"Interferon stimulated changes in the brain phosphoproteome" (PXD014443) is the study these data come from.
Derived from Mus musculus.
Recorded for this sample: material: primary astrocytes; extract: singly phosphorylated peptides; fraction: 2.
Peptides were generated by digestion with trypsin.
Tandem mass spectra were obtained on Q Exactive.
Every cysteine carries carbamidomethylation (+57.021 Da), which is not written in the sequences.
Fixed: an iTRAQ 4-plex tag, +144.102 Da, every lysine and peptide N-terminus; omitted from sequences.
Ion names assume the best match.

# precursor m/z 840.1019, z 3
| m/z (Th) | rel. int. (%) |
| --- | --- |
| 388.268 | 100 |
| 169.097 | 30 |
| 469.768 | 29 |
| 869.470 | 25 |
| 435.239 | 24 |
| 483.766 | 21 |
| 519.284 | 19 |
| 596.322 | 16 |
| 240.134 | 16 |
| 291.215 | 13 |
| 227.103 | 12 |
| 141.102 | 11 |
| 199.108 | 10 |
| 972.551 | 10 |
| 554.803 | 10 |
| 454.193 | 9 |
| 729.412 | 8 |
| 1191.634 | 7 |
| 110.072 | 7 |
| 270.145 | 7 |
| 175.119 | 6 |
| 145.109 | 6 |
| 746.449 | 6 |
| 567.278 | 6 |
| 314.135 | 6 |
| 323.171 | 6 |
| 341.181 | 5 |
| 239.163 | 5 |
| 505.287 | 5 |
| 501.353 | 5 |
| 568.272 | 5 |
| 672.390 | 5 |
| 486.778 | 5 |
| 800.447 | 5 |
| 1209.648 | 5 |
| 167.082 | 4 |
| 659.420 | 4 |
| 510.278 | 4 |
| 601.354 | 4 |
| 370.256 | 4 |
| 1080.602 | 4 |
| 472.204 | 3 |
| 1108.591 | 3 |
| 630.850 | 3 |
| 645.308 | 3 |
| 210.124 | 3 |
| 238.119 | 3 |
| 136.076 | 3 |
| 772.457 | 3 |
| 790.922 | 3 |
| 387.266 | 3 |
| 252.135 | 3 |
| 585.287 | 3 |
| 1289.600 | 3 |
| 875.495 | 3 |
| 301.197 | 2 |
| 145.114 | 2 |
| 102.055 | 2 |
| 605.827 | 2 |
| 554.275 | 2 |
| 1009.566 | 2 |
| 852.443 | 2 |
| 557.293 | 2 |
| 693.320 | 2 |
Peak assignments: 102.055 immonium E, 141.102 int. PA-CO, 145.109 whole tag, 169.097 int. PA, 199.108 int. TP, 227.103 int. PE, 240.134 int. PAA, 252.135 int. ATP-H2O, 270.145 int. ATP, 291.215 y1, 314.135 int. PES, 341.181 int. PAAT, 370.256 y2-H2O, 388.268 y2, 435.239 b9-H3PO4^2+, 472.204 int. PESGT, 483.766 b10-H3PO4^2+, 486.778 y8^2+, 501.353 y3, 519.284 b11-H3PO4^2+, 554.803 b12-H3PO4^2+, 568.272 b11^2+, 585.287 int. PESGTI, 601.354 b5, 645.308 b13-H2O^2+, 659.420 y5, 672.390 b6, 729.412 b7, 746.449 y6, 772.457 a8, 800.447 b8, 869.470 b9-H3PO4, 875.495 y7, 972.551 y8, 1108.591 b12-H3PO4, 1209.648 b13-H3PO4, 1289.600 b13-H2O
Best match: RAASAAGAS[Phospho]PAATPAAPESGTIPK
Match confidence: near certain
Elemental formula: C99[13C]6H177N30[15N]2O37P
Calculated mass: 2517.2832 Da
Matched intensity: 74%
Cleavages seen: 12 of 23
From protein: Alkyldihydroxyacetonephosphate synthase, peroxisomal (Agps, Q8C0I1)
Position in protein: 49-72
Protein's organism: Mus musculus